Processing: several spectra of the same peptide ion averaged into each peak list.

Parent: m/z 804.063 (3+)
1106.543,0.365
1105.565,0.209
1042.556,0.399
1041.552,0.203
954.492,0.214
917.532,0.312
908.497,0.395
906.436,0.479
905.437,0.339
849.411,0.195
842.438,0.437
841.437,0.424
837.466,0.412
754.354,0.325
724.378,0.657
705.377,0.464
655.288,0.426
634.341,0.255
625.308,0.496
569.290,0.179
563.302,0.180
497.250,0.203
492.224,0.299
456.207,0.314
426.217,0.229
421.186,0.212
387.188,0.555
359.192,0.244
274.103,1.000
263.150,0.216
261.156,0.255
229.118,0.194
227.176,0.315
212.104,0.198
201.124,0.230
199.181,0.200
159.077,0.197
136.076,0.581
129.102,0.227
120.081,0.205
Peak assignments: 120.081 [F immonium], 129.102 [y1-H2O], 136.076 [Y immonium], 261.156 [y2], 359.192 [b4], 421.186 [y3], 492.224 [y4], 655.288 [y5], 754.354 [y6]
Proposed peptide: ITSGFGPIYTYQQSIVYAC(cam)NK
Probability: 90%
Elemental formula: C110H164N26O33S
Calculated monoisotopic mass: 2409.1675 Da
Matched intensity: 21%
Cleavages seen: 6 of 20
Order taken from the database: I1-G4, F5-I15, N20-K21

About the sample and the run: The material is from Escherichia coli. The fragments were produced by HCD.